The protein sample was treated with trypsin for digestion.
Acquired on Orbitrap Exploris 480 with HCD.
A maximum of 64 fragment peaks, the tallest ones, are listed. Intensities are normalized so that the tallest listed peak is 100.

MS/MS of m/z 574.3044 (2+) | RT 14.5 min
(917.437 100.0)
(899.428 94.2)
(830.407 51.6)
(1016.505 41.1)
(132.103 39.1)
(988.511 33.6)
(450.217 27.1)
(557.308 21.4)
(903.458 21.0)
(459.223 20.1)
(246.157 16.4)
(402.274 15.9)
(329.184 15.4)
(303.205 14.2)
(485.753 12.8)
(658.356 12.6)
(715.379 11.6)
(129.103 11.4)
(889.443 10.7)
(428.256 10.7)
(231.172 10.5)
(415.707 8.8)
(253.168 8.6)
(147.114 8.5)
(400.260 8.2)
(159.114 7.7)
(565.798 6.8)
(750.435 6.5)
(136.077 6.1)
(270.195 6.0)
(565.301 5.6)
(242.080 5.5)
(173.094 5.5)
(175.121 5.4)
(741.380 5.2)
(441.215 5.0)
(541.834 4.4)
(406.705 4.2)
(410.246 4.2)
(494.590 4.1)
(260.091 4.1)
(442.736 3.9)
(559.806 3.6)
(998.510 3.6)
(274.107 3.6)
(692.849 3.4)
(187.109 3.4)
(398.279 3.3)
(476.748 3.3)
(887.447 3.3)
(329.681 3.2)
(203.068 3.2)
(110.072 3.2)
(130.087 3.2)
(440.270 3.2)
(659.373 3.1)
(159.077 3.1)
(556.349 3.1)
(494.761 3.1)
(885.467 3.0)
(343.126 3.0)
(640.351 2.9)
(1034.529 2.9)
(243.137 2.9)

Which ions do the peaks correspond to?
mz,ion
132.103,y1+
231.172,y2+
270.195,b2+
557.308,b5+
658.356,b6+
329.681,b6++
715.379,b7+
830.407,b8+
415.707,b8++
917.437,b9+
459.223,b9++
1016.505,b10+
253.168,b2-NH3+
640.351,b6-H2O+
406.705,b8-H2O++
899.428,b9-H2O+
450.217,b9-H2O++
889.443,a9+
988.511,a10+
565.301,parent-H2O++
565.798,parent-NH3++
159.077,int(TG)
159.114,int(SV-CO)
187.109,int(SV)
203.068,int(DS)
242.080,int(GDS-H2O)
260.091,int(GDS)
274.107,int(TGD)

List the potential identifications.
IRTGETGDSVI
ID confidence: high, 99%

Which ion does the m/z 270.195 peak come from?
Assignment for m/z 270.195: b2+, i.e. the first 2 residues (IR), charge 1+.

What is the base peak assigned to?
The identity of the m/z 917.437 peak is b9+: the first 9 residues (IRTGETGDS), charge 1+.

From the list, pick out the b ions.
b2, b5, b6, b7, b8, b9 and b10.

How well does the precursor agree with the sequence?
Error in ppm: +5.4 (calculated m/z 574.3013).